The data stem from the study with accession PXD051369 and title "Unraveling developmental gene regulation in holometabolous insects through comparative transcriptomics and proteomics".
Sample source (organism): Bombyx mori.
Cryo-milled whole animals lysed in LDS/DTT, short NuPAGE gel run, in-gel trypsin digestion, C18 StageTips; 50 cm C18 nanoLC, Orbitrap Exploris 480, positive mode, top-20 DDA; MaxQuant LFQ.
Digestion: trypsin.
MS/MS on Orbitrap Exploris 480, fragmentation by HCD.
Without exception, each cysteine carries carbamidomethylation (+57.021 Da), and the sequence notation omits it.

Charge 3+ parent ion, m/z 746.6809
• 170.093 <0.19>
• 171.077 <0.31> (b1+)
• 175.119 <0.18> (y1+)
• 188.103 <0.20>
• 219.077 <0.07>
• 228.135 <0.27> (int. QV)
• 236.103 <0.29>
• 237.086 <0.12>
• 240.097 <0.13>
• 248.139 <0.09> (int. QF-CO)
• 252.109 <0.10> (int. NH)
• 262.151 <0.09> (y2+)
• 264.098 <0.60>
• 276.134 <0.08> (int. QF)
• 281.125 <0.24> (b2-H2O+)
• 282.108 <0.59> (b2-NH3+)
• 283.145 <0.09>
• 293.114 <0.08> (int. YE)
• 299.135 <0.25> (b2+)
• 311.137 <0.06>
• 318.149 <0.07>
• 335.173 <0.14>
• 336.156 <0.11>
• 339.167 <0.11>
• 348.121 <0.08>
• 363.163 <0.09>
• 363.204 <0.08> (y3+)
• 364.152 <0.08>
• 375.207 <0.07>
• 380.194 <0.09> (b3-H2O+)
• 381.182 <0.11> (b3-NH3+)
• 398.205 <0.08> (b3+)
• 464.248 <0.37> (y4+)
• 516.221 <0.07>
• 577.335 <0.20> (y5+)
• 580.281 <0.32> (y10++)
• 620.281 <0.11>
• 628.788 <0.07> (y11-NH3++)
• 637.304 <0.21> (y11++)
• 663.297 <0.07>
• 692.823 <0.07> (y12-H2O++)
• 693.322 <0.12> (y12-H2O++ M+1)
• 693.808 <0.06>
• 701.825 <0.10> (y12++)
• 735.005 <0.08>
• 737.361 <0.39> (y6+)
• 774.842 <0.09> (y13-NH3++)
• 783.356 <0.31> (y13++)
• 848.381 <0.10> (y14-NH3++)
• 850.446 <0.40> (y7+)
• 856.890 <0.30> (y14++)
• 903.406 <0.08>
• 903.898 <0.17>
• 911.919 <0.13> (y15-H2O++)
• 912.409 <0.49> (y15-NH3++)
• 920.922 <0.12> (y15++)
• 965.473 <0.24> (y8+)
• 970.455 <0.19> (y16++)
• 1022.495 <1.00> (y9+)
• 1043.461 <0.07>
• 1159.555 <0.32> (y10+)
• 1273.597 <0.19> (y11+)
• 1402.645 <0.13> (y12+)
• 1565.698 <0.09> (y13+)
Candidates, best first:
1. [Acetyl]-QQVQFYENHGDICITTSR (confidence 0.75)